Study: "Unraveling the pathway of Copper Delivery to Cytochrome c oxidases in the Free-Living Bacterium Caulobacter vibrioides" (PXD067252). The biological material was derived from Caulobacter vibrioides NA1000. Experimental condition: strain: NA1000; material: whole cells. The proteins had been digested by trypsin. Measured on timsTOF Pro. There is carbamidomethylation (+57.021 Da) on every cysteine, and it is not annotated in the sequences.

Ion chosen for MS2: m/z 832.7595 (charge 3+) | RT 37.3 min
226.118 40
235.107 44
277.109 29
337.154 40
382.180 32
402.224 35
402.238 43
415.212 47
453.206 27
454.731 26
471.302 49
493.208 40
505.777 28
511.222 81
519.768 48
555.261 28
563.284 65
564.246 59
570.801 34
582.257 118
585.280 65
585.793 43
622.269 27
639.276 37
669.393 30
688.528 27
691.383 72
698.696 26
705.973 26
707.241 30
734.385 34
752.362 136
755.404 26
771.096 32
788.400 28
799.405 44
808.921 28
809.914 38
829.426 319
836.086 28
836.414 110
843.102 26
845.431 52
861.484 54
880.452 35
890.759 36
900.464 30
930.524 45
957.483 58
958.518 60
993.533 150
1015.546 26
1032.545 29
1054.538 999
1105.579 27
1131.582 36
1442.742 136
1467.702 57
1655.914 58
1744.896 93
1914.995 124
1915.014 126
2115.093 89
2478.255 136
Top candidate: SFFEAGIKPPPGVDPGAPM[Oxidation]NPNLK
Match probability: 0.99
PTMs: oxidation on M19; Chemical formula: C114H174N28O33S; Precursor error: +1.9 ppm; Share of listed intensity explained: 63%; Bond coverage: 13 of 23; Protein's organism: Caulobacter vibrioides; Order not shown by the fragments: S1-F2, P9-V13, P18-N20, P21-K24
Labelled peaks:
* 1054.54 = y10+
* 829.43 = y7+
* 993.53 = y20++
* 752.36 = b7+
* 1442.74 = b14+
* 1915.01 = y19+
* 582.26 = b5+
* 1744.90 = y17+
* 2115.09 = y21+
* 511.22 = b4+
* 563.28 = internal-PPPGVD
* 585.28 = y11++
* 564.25 = b5-H2O+
* 957.48 = y9+
* 471.30 = y4+
* 415.21 = y7++
* 235.11 = b2+
* 226.12 = internal-PGA
* 493.21 = b4-H2O+
* 639.28 = b6+
* 1131.58 = y22++
* 880.45 = b8+
* 382.18 = b3+
* 900.46 = y8+
* 808.92 = y16++